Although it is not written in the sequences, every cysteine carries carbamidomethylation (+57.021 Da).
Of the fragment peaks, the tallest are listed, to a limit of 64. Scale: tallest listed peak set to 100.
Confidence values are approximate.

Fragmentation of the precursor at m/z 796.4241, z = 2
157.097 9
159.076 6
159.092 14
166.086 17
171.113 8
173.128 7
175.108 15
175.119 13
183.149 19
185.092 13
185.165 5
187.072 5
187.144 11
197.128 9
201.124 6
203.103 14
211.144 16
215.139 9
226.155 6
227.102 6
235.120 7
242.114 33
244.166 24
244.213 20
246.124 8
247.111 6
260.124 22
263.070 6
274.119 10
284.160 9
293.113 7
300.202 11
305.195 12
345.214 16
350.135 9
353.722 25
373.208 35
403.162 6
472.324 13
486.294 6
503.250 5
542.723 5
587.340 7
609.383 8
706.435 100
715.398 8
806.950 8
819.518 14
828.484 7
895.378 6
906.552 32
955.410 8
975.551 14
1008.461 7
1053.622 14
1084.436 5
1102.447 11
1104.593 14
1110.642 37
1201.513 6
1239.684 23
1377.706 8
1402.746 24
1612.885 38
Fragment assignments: 373.208 -> y3 | 486.294 -> y4 | 587.340 -> y5 | 715.398 -> y6 | 828.484 -> y7 | 975.551 -> y8 | 1104.593 -> y9 | 1377.706 -> y11 | 215.139 -> b2 | 197.128 -> b2-H2O | 284.160 -> b3-H2O | 187.144 -> a2 | 159.092 -> Imm-W
ID: LTSWEFIQTLPEK
Match confidence: 99%
Alternative assignments: none
Modified residues: none | Theoretical neutral mass: 1590.8294 Da | Mass error: +2.7 ppm | Explained intensity: 17% | Cleavages seen: 8 of 12 | Precursor neutral mass: 1590.834 Da | Order not shown by the fragments: L1-T2, S3-W4, P11-K13
Probably mixed in: TTGIVM[+15.9949]DSGDGVSHTVPIYEGFSLPHAILR, charge 4, m/z 797.15; its peaks: 175.119 -> y1 | 203.103 -> b2 | 260.124 -> b3 | 472.324 -> y4 | 609.383 -> y5 | 706.435 -> y6 | 819.518 -> y7 | 906.552 -> y8 | 1053.622 -> y9 | 1110.642 -> y10 | 1239.684 -> y11 | 1402.746 -> y12 | 1612.885 -> y14

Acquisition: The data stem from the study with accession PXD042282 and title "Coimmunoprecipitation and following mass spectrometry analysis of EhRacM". The sample material stems from Entamoeba histolytica HM-1:IMSS. Digestion of the proteins employed trypsin. Spectra were acquired on Orbitrap Fusion Lumos.